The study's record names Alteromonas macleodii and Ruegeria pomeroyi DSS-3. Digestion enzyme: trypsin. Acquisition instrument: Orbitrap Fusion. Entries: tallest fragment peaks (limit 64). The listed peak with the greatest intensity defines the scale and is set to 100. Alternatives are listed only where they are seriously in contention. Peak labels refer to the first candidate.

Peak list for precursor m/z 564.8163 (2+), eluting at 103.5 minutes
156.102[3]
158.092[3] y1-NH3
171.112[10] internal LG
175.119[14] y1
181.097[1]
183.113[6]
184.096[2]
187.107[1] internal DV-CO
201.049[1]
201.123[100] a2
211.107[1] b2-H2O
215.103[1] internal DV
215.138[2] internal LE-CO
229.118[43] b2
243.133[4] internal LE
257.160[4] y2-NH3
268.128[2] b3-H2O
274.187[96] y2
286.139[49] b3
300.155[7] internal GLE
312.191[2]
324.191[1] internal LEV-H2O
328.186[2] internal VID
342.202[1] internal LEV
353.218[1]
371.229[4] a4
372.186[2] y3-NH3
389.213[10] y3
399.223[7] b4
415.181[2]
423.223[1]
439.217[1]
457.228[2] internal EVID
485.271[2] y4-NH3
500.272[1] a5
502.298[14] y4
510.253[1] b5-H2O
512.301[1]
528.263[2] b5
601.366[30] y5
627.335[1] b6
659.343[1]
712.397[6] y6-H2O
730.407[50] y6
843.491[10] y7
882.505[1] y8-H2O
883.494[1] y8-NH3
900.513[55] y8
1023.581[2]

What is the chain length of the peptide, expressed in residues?
Length: 10 residues.

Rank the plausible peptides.
DLGLEVIDVR
Estimated probability: 0.99

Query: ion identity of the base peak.
The peak at m/z 201.123 belongs to a2, i.e. the first 2 residues (DL), charge 1+, minus CO.